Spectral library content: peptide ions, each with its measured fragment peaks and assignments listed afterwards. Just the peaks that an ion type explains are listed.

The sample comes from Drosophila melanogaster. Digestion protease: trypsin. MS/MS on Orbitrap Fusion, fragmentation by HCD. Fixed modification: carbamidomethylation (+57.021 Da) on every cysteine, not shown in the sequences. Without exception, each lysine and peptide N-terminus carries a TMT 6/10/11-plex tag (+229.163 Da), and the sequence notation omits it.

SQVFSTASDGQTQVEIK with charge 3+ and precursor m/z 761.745
'120.081': 0.57 <imm. F>
'186.087': 0.06 <int GQ>
'203.066': 0.09 <int SD>
'212.103': 0.18 <int QT-H2O>
'230.113': 0.27 <int QT>
'230.170': 0.77 <tag ion>
'301.116': 0.07 <int DGQ>
'317.202': 0.06 <b1>
'376.275': 1.00 <y1>
'445.261': 0.28 <b2>
'489.359': 0.48 <y2>
'516.334': 0.11 <a3>
'544.329': 0.62 <b3>
'600.391': 0.09 <y3-H2O>
'618.401': 0.74 <y3>
'691.397': 0.45 <b4>
'717.469': 0.49 <y4>
'778.429': 0.22 <b5>
'845.530': 0.14 <y5>
'861.468': 0.10 <b6-H2O>
'879.479': 0.18 <b6>
'950.515': 0.10 <b7>
'1037.542': 0.07 <b8>
'1038.547': 0.08 <b8 isotope>
'1152.572': 0.19 <b9>
Estimated confidence: secure, 99%

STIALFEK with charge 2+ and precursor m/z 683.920
'120.081': 0.10 <imm. F>
'185.128': 0.03 <int IA>
'187.143': 0.03 <int TI-CO>
'215.139': 0.03 <int TI>
'230.170': 1.00 <tag ion>
'286.175': 0.03 <int TIA>
'289.206': 0.14 <a1>
'317.202': 0.29 <b1>
'376.275': 0.45 <y1>
'390.255': 0.22 <a2>
'400.238': 0.06 <b2-H2O>
'418.249': 0.59 <b2>
'487.308': 0.10 <y2-H2O>
'503.338': 0.24 <a3>
'505.318': 0.29 <y2>
'513.323': 0.05 <b3-H2O>
'531.334': 0.52 <b3>
'574.376': 0.08 <a4>
'602.370': 0.81 <b4>
'634.376': 0.03 <y3-H2O>
'652.387': 0.50 <y3>
'674.915': 0.10 <prec-H2O++>
'687.459': 0.06 <a5>
'697.444': 0.03 <b5-H2O>
'715.455': 0.55 <b5>
'765.470': 0.34 <y4>
'834.527': 0.04 <a6>
'836.507': 0.51 <y5>
'862.522': 0.22 <b6>
'949.591': 0.13 <y6>
'991.564': 0.18 <b7>
'1050.642': 0.12 <y7>
Estimated confidence: secure, 99%